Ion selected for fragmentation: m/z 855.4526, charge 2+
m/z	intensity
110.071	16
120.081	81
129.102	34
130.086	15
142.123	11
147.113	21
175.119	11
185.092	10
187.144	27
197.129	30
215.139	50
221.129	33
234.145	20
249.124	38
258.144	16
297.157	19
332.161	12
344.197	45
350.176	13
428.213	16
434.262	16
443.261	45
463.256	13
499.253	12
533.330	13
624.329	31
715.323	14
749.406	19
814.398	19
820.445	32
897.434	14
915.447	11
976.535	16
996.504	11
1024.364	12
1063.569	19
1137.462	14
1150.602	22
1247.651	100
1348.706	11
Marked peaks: 120.081 is imm(F); 129.102 is y(1)-H2O; 130.086 is y(1)-NH3; 147.113 is y(1); 185.092 is internal PS; 187.144 is a(2); 197.129 is b(2)-H2O; 215.139 is b(2); 221.129 is internal TF-CO; 234.145 is y(2); 249.124 is internal TF; 258.144 is internal VAS; 344.197 is b(3)-H2O; 428.213 is internal PSSGV; 434.262 is y(4); 463.256 is b(4); 499.253 is internal PSSGVA; 533.330 is y(5); 624.329 is y(13)^2; 749.406 is y(7); 820.445 is y(8); 976.535 is y(10); 1063.569 is y(11); 1150.602 is y(12); 1247.651 is y(13); 1348.706 is y(14)
Top hit: ITFTPSSGVASEVTVSK
Est. probability: 99%
Explained intensity: 77%
Backbone bonds with an ion: 12 of 16
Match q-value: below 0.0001
Protein match: Tenascin-R (TNR, G1TEG5)
Location: 719-735
Organism: Oryctolagus cuniculus
Neutral mass: 1708.891 Da
Residues whose order the peaks leave open: I1-T2, G8-V9, S11-E12, T14-V15

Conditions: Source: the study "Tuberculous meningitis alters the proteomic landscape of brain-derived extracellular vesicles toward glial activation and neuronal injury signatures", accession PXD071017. Taxon: Oryctolagus cuniculus. The sample: material: brain-derived extracellular vesicles. The digestion used trypsin. The instrument used was Orbitrap Exploris 240.